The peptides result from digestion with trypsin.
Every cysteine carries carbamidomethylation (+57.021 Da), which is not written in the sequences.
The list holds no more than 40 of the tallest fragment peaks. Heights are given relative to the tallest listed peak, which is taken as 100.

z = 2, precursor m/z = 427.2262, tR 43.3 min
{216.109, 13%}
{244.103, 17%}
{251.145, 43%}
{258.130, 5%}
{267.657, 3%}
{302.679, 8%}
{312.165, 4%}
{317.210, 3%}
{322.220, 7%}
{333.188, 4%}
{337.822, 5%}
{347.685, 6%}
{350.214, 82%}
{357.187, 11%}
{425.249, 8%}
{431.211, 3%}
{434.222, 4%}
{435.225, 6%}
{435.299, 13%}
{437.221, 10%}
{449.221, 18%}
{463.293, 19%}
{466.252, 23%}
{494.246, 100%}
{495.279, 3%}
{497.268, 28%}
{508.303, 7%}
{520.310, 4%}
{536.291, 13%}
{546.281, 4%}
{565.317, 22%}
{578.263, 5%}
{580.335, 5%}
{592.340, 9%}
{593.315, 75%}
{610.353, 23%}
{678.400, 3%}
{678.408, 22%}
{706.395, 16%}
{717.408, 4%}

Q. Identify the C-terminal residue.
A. Residue: glutamate (E).

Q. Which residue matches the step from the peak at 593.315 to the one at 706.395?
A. gap=113.080; residue=leucine or isoleucine (L/I); residue mass=113.084

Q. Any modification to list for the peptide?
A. No, none to report.

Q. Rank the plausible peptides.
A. GWIHVIE
Probability correct: 0.99

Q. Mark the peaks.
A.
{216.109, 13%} a2+
{244.103, 17%} b2+
{251.145, 43%} n/a
{258.130, 5%} n/a
{267.657, 3%} n/a
{302.679, 8%} n/a
{312.165, 4%} n/a
{317.210, 3%} n/a
{322.220, 7%} n/a
{333.188, 4%} n/a
{337.822, 5%} n/a
{347.685, 6%} n/a
{350.214, 82%} int. IHV
{357.187, 11%} b3+
{425.249, 8%} n/a
{431.211, 3%} n/a
{434.222, 4%} n/a
{435.225, 6%} n/a
{435.299, 13%} n/a
{437.221, 10%} n/a
{449.221, 18%} n/a
{463.293, 19%} n/a
{466.252, 23%} a4+
{494.246, 100%} b4+
{495.279, 3%} n/a
{497.268, 28%} y4+
{508.303, 7%} n/a
{520.310, 4%} n/a
{536.291, 13%} int. WIHV
{546.281, 4%} n/a
{565.317, 22%} a5+
{578.263, 5%} n/a
{580.335, 5%} n/a
{592.340, 9%} y5-H2O+
{593.315, 75%} b5+
{610.353, 23%} y5+
{678.400, 3%} a6+
{678.408, 22%} n/a
{706.395, 16%} b6+
{717.408, 4%} n/a

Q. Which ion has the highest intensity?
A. The m/z 494.246 peak is b4+, meaning the first 4 residues (GWIH), charge 1+.

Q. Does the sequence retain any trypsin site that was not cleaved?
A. Missed cleavages: none.

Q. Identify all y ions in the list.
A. y4 and y5.